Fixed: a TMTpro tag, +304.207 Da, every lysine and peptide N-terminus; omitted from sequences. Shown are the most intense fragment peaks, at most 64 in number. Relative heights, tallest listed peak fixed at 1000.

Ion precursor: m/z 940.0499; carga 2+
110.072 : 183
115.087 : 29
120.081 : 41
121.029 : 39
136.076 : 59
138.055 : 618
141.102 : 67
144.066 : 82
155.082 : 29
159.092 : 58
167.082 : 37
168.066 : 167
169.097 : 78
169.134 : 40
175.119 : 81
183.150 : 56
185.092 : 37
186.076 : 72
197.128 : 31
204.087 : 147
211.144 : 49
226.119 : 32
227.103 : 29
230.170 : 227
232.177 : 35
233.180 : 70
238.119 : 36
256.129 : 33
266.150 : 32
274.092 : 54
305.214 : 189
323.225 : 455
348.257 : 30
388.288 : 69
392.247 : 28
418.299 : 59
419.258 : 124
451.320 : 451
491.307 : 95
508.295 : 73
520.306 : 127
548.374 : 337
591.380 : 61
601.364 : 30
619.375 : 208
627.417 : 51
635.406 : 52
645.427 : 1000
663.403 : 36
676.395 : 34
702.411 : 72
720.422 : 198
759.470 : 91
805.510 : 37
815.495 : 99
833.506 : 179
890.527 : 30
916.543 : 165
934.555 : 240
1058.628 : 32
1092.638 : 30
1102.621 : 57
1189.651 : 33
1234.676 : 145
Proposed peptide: NTVTLTWNPPK, almost certain, 99%
Mods: only the fixed ones | Error: -0.4 ppm | Intensity explained: 53% | Bond coverage: 10 of 10 | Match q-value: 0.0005 | Protein match: Titin (TTN, Q8WZ42) | Location: 17658-17668
Labelled peaks: 451.320 (y1); 548.374 (y2); 645.427 (y3); 759.470 (y4); 419.258 (b1); 520.306 (b2); 619.375 (b3); 720.422 (b4); 833.506 (b5); 934.555 (b6); 1234.676 (b8); 627.417 (y3-H2O); 601.364 (b3-H2O); 702.411 (b4-H2O); 815.495 (b5-H2O); 916.543 (b6-H2O); 1102.621 (b7-H2O); 591.380 (a3); 805.510 (a5); 159.092 (immonium W); 305.214 (whole tag)

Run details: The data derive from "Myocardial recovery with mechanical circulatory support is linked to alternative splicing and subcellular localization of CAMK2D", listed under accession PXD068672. The analysed material came from Homo sapiens. Proteins were subjected to digestion with trypsin. Mass spectrometer used: Q Exactive HF-X. The peak lists were processed by MaxQuant, which moves fragments of known charge to their 1+ m/z.